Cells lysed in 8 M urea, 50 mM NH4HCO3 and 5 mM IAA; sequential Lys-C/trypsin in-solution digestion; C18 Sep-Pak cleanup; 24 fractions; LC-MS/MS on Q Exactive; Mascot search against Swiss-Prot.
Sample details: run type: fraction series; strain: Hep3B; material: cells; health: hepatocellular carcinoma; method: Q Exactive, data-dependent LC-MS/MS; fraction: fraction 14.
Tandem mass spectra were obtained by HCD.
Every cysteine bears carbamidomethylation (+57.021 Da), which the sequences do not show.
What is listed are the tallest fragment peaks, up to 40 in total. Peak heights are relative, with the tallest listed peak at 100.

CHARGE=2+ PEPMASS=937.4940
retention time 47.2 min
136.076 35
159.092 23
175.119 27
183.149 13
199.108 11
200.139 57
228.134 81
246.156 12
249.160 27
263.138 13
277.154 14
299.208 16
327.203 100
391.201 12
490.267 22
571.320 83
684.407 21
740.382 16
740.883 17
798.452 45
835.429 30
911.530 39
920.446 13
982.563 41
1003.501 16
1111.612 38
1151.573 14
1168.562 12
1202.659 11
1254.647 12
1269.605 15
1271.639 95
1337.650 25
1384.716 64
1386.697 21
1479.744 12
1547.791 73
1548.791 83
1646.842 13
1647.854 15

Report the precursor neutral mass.
Taking the proton mass 1.00728 off the m/z and then multiplying by 2 gives 1872.973 Da.

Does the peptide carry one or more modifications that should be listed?
No, nothing to report.

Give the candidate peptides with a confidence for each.
1) NLVYLCEALNLPEVAR (confident, 99%)

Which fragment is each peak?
[(175.119, "y1 +R"), (246.156, "y2 +A"), (571.320, "y5 +PEV"), (684.407, "y6 +L"), (798.452, "y7 +N"), (911.530, "y8 +L"), (982.563, "y9 +A"), (1111.612, "y10 +E"), (1271.639, "y11 +C"), (1384.716, "y12 +L"), (1547.791, "y13 +Y"), (1646.842, "y14 +V"), (228.134, "b2 +NL"), (327.203, "b3 +V"), (490.267, "b4 +Y"), (200.139, "a2"), (299.208, "a3"), (249.160, "internal YL-CO"), (263.138, "internal VY"), (277.154, "internal YL"), (136.076, "immonium Y"), (1548.791, "y13 13C"), (1647.854, "y14 13C")]

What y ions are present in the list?
y1, y2, y5, y6, y7, y8, y9, y10, y11, y12, y13 and y14.